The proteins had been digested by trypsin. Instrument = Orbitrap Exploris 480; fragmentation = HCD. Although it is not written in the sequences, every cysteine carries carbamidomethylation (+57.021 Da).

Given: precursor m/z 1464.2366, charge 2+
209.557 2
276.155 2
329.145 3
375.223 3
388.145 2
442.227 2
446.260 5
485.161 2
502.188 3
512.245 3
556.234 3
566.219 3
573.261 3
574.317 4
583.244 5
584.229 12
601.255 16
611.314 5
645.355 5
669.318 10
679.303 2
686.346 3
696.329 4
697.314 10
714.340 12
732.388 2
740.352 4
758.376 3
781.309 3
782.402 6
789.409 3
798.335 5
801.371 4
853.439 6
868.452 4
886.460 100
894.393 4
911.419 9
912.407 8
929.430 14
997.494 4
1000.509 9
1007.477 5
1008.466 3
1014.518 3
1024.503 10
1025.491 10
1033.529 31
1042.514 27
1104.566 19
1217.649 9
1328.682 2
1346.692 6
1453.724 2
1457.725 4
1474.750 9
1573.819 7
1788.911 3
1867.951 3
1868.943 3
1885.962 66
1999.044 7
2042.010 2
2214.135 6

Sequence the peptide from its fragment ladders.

The precursor m/z of 1464.2366 at charge 2+ translates to a neutral mass of 2926.459 Da.

y-ion series, C-terminus onward, starting at 19.018 (water plus a proton):
y2 276.155: +257.137 = possibly E + K, or R + T
y3 375.223: +99.068 = V
y4 446.260: +71.037 = A
y5 574.317: +128.057 = Q
y6 645.355: +71.038 = A
y7 732.388: +87.033 = S
y8 789.409: +57.021 = G
y9 886.460: +97.051 = P
y10 1033.529: +147.069 = F
y11 1104.566: +71.037 = A
y12 1217.649: +113.083 = L/I
y13 1346.692: +129.043 = E
y14 1474.750: +128.058 = Q
y15 1573.819: +99.069 = V
y17 1788.911: +215.092 = possibly N + T, or Q + S
y18 1885.962: +97.051 = P
y19 1999.044: +113.082 = L/I
y21 2214.135: +215.091 = possibly N + T, or Q + S
The last y ion falls 713.33 short of MH+, which corresponds to a gap of unknown composition

b ions read from the N-terminal end; the starting point is a proton (1.007):
b(n) 388.145: +387.138 = a gap of unknown composition
b(n) 502.188: +114.043 = N
b(n) 601.255: +99.067 = V
b(n) 714.340: +113.085 = L/I
b(n) 801.371: +87.031 = S
b(n) 929.430: +128.059 = Q
b(n) 1042.514: +113.084 = L/I
b(n) 1453.724: +411.210 = a gap of unknown composition
b(n) 2042.010: +588.286 = a gap of unknown composition

From these steps alone: (387.138 Da)NVLSQLP(215.092 Da)VQELAFPGSAQAV(257.137 Da). L stands for leucine or isoleucine, which have the same mass.

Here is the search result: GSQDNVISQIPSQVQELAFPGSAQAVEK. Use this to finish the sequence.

387.138 = GSQD (calculated 387.139)
215.092 = SQ (calculated 215.091)
257.137 = EK (calculated 257.138)
Calculated mass 2926.467 Da; observed 2926.459 Da.

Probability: 99%
Fragment annotation: y2+ 276.155, internal-DNV 329.145, y3+ 375.223, b4+ 388.145, internal-DNVI 442.227, y4+ 446.260, b5-NH3+ 485.161, b5+ 502.188, internal-PGSAQA 512.245, a6+ 573.261, y5+ 574.317, b6-H2O+ 583.244, b6-NH3+ 584.229, b6+ 601.255, y6+ 645.355, internal-PSQVQE 669.318, a7+ 686.346, b7-H2O+ 696.329, b7-NH3+ 697.314, b7+ 714.340, y7+ 732.388, y8+ 789.409, b8+ 801.371, y9-H2O+ 868.452, y9+ 886.460, b9-H2O+ 911.419, b9-NH3+ 912.407, b9+ 929.430, a10+ 1014.518, b10-H2O+ 1024.503, b10-NH3+ 1025.491, y10+ 1033.529, b10+ 1042.514, y11+ 1104.566, y12+ 1217.649, y13-H2O+ 1328.682, y13+ 1346.692, b14+ 1453.724, y14-NH3+ 1457.725, y14+ 1474.750, y15+ 1573.819, y17+ 1788.911, y18-H2O+ 1867.951, y18-NH3+ 1868.943, y18+ 1885.962, y19+ 1999.044, b19+ 2042.010, y21+ 2214.135